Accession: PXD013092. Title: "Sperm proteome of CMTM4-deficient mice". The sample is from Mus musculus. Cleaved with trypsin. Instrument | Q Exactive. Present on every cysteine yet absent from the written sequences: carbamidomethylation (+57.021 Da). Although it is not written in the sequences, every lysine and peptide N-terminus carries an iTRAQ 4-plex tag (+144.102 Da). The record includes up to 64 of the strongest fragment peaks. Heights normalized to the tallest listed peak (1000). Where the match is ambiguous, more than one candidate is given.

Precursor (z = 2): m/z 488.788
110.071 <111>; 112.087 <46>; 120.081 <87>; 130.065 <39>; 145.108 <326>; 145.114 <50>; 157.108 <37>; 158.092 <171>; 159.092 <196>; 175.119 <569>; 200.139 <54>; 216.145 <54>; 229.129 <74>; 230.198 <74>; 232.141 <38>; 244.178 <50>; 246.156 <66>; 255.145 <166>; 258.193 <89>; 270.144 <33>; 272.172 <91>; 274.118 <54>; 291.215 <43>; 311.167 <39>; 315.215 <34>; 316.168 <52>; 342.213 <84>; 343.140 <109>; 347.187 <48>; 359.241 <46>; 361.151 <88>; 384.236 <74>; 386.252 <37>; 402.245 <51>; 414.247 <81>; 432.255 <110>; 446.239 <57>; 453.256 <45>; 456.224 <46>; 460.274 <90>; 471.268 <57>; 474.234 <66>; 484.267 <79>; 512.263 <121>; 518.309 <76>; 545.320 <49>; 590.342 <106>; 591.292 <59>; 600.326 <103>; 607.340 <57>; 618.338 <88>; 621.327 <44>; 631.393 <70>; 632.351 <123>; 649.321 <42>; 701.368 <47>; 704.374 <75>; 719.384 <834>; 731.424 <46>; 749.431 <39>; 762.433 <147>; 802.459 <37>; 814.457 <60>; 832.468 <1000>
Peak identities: [(175.119, "y1"), (246.156, "y2"), (719.384, "y6"), (258.193, "b1"), (632.351, "b4"), (731.424, "b5"), (802.459, "b6"), (157.108, "y1-H2O"), (158.092, "y1-NH3"), (229.129, "y2-NH3"), (701.368, "y6-H2O"), (230.198, "a1"), (474.234, "int SWTV"), (112.087, "immonium R-NH3"), (159.092, "immonium W"), (145.108, "tag ion")]
Call: LSWTVAR, probability 40% or something unlisted, probability 60%